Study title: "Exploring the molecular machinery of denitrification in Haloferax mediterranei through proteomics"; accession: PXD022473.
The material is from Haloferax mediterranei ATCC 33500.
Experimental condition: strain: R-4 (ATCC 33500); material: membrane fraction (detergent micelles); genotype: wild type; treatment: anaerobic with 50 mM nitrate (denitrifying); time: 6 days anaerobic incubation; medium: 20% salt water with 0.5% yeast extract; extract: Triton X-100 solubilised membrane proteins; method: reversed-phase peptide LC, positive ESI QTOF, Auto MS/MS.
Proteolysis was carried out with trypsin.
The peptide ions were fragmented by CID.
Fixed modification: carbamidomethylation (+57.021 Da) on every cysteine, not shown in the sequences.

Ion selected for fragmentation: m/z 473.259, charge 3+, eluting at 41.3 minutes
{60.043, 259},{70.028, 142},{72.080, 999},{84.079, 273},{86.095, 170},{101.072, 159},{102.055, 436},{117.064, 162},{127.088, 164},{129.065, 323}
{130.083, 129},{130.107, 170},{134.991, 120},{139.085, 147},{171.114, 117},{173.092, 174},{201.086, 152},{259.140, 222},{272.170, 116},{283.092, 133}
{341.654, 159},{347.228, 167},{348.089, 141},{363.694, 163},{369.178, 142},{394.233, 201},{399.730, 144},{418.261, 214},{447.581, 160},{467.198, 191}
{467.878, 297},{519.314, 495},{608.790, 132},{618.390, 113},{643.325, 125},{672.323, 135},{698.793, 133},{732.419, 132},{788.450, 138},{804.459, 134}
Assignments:
  72.080 immonium V
  519.314 y5
  102.055 immonium E
  129.065 b2
  84.079 immonium K-NH3
  60.043 immonium S
  418.261 y4
  347.228 y3
  101.072 a2
  732.419 y7
  618.390 y6
Ranking: {"GASK[Carbamyl]VEANVTAVTK": 0.35}
Measured neutral mass: 1416.755 Da